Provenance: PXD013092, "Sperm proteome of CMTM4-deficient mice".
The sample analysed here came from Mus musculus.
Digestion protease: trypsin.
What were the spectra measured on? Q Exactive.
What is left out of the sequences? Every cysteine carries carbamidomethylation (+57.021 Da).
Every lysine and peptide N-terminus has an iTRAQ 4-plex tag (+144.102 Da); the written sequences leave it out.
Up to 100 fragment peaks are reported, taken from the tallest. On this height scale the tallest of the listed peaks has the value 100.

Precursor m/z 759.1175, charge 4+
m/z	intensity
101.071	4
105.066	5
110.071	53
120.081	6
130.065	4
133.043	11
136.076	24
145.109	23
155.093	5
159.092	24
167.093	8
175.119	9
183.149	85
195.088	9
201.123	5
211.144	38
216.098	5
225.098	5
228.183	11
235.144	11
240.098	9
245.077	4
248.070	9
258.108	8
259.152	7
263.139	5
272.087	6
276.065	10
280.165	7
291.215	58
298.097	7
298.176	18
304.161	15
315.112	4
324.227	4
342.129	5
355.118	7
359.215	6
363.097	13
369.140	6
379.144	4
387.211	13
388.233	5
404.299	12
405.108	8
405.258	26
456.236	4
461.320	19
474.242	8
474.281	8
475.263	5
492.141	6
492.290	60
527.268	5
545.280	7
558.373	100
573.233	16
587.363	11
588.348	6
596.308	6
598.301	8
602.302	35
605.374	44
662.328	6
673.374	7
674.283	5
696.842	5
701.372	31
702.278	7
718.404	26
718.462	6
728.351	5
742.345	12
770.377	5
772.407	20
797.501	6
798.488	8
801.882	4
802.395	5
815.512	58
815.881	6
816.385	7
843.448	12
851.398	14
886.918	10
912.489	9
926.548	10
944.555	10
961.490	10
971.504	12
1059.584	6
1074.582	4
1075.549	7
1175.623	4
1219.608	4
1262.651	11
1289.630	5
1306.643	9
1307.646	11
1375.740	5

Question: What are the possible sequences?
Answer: NGASAGVAAQHSQCFAAWYGHCPGLK
Confidence in the match: 99%
Not ruled out: -

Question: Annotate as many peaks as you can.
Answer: 291.22: y1; 404.30: y2; 461.32: y3; 558.37: y4; 718.40: y5; 912.49: y7; 1075.55: y8; 259.15: b1; 387.21: b3; 474.24: b4; 545.28: b5; 602.30: b6; 701.37: b7; 772.41: b8; 843.45: b9; 971.50: b10; 598.30: b12^2+; 662.33: b13^2+; 742.35: b14^2+; 815.88: b15^2+; 851.40: b16^2+; 886.92: b17^2+; 456.24: b4-H2O; 527.27: b5-H2O; 359.22: a3; 673.37: a7; 167.09: internal-GH-CO; 195.09: internal-GH; 216.10: internal-SQ; 225.10: internal-HS; 298.10: internal-HC; 315.11: internal-CPG; 355.12: internal-GHC; 379.14: internal-CFA; 101.07: Q immonium; 110.07: H immonium; 120.08: F immonium; 133.04: C(cam) immonium; 136.08: Y immonium; 159.09: W immonium; 145.11: tag ion; 816.39: b15^2+ M+1

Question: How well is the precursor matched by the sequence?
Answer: m/z calculated: 759.1167. Resulting error: +1.0 ppm.

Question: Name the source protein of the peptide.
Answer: Pyruvate dehydrogenase E1 component subunit beta, mitochondrial (Pdhb, Q9D051), residues 148 to 173.

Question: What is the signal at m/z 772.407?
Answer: The ion b8 accounts for m/z 772.407: the first 8 residues (NGASAGVA), charge 1+.